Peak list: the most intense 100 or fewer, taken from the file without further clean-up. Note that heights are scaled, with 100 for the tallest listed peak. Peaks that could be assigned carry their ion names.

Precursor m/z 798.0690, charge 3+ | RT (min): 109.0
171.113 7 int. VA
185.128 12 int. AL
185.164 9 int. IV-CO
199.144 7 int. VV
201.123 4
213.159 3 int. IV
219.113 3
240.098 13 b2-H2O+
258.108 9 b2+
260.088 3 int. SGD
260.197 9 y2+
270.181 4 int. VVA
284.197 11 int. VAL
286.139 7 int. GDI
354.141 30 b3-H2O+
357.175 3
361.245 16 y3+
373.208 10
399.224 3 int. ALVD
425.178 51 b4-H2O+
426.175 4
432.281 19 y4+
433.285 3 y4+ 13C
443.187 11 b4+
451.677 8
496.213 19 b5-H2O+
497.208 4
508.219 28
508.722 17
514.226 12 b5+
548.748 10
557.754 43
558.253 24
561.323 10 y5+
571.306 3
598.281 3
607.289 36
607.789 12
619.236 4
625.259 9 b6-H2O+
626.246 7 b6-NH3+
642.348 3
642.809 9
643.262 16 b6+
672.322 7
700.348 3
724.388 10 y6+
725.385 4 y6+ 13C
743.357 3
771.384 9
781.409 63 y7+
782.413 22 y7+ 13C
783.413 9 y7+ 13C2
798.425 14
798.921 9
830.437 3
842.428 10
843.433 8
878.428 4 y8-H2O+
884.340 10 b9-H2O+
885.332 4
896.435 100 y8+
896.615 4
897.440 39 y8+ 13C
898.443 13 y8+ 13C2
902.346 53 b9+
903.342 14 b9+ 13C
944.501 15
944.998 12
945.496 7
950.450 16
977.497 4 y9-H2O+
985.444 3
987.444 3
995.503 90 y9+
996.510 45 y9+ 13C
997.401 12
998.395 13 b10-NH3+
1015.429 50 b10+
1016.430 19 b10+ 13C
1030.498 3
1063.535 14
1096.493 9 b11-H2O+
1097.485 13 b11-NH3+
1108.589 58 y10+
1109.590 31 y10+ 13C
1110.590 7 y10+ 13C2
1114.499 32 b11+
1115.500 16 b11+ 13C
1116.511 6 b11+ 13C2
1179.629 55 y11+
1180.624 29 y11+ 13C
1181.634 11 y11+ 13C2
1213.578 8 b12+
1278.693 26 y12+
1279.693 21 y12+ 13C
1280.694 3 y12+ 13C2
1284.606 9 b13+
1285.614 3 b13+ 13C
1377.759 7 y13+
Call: EQNAAESGDIVVALVDGYEATLK
Chance of being right: 99%
Formula: C103H166N26O39 | Intensity explained: 76% | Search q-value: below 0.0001 | Neutral mass: 2391.185 Da | Order not shown by the fragments: E1-Q2, N3-A4, S7-D9, L22-K23

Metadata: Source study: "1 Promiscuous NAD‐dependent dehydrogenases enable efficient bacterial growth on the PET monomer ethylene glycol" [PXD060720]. Sampled organism(s): Paracoccus denitrificans SD1. Sample details: material: cells. Proteins were cut into peptides with trypsin. Mass spectrometer: Orbitrap Exploris 480. Fragmentation method: HCD.